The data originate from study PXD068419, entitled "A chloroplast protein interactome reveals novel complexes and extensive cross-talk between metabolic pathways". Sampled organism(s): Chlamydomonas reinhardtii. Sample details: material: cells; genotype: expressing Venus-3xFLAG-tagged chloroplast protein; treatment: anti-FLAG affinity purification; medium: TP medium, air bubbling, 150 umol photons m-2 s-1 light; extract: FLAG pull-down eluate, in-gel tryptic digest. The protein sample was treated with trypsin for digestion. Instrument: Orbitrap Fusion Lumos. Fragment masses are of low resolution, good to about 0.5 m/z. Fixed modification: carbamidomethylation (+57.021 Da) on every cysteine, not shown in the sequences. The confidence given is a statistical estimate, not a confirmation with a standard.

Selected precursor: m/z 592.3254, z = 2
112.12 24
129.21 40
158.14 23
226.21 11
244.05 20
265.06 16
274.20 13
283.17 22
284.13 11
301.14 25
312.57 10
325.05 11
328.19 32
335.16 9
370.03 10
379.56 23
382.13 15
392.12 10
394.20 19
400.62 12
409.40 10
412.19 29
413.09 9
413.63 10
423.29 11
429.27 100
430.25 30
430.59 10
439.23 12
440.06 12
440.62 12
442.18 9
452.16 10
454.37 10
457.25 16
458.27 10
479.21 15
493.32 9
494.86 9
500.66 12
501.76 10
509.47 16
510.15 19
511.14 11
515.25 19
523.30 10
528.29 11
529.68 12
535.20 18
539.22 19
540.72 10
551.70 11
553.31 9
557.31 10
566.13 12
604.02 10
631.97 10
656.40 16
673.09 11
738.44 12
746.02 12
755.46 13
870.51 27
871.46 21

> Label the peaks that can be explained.
129.21 is y1-H2O | 158.14 is a2 | 412.19 is b4-NH3 or y4-NH3 | 429.27 is y4 or b4 | 528.29 is b5 | 557.31 is y5 | 656.40 is y6 | 738.44 is b7-NH3 or y7-NH3 | 755.46 is y7 or b7 | 870.51 is y8

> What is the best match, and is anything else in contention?
#1 NAKDVVQPGQK | almost certain, 98%

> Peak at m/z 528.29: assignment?
m/z 528.29 represents b5, namely the first 5 residues (NAKDV), charge 1+.

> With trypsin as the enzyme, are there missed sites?
1 missed, following K3.

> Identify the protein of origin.
Polyprotein of EF-Ts, chloroplastic (PETs, A8J637), residues 103 to 113 (other genes whose proteins hold it: 2).